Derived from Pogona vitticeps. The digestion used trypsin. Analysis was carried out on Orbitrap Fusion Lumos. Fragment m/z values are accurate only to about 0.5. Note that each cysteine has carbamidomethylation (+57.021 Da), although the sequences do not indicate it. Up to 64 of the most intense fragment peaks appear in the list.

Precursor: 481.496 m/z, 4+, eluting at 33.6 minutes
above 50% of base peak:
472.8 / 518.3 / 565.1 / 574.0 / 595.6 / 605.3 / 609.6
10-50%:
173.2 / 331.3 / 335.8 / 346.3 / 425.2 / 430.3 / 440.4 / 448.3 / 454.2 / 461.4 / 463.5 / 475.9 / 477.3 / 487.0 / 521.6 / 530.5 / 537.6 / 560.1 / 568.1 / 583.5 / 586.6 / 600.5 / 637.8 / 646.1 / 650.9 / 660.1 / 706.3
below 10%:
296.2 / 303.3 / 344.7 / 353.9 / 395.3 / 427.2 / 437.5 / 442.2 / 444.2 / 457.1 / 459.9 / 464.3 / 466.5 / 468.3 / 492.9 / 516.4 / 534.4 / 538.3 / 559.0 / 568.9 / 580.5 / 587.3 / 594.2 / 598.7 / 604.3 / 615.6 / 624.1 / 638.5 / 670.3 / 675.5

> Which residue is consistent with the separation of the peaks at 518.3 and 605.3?
The step is 87.0; serine (S) has residue mass 87.0 and matches it.

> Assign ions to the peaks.
a2 = 173.2; y3 = 346.3; b8^2 = 430.3; y4 = 461.4; parent-H2O^4 = 477.3; b9^2 = 487.0; y5 = 518.3; b10-H2O^2 = 521.6; b10^2 = 530.5; b11-H2O^2 = 565.1; b11^2 = 574.0; y6-H2O = 587.3; b5 or b12-H2O^2 = 600.5; y6 = 605.3; b12^2 = 609.6; b13^2 = 660.1; y7 = 706.3

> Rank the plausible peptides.
LSRSRTASLSSATSGDGNR
Estimated confidence: 0.99

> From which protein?
Protein NDRG2 (NDRG2, A0A6J0UQN3), residues 340 to 358.

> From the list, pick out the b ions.
b8, b9, b10, b11, b12 and b13.

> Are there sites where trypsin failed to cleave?
missed=2; after R3 and R5.

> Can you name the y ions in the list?
y3, y4, y5, y6 and y7.